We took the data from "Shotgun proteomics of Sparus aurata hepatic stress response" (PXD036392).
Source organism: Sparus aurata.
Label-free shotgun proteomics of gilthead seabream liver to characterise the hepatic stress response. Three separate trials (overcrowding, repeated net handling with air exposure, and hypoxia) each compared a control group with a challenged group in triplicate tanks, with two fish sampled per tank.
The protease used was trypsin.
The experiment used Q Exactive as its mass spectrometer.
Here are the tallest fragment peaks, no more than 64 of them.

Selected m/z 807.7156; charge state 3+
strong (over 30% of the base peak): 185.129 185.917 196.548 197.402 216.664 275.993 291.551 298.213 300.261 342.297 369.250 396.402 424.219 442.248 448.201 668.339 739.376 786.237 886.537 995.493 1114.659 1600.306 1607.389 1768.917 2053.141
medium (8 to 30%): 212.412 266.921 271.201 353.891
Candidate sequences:
1. AGTVWINC[Carbamidomethyl]YDVFGAQAPFGGYK, uncertain, 60%
Measured neutral mass: 2420.125 Da
Marked peaks: y4 (424.219), y6 (668.339), y7 (739.376), y10 (995.493)